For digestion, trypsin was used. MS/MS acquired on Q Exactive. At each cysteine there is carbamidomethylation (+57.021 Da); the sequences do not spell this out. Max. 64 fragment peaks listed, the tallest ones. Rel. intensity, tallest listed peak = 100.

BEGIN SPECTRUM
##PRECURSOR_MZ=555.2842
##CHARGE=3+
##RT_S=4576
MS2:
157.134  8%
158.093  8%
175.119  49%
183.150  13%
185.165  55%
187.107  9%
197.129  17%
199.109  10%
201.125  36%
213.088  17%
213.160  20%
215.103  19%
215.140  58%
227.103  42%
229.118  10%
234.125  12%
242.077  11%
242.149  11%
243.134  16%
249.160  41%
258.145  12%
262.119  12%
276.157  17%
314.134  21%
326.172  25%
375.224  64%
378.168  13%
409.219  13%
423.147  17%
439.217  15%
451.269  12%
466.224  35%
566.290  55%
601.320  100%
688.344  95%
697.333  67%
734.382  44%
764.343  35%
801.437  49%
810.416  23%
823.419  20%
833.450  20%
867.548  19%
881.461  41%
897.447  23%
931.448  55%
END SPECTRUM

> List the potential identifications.
EIVDSGYVLSPEVEK [very high]

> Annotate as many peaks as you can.
601.320 -> y5 | 375.224 -> y3 | 215.140 -> a2 | 801.437 -> y7 | 764.343 -> b7 | 326.172 -> int. PEV | 314.134 -> int. SPE | 276.157 -> y2 | 243.134 -> b2 | 439.217 -> b4-H2O | 258.145 -> y2-H2O

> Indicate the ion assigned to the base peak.
m/z 601.320: y5, the last 5 residues (PEVEK), charge 1+.

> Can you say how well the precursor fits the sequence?
The m/z should be 555.2857 in theory, so the error is -2.7 ppm.

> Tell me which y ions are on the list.
y2, y3, y5 and y7.

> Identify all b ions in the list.
b2 and b7.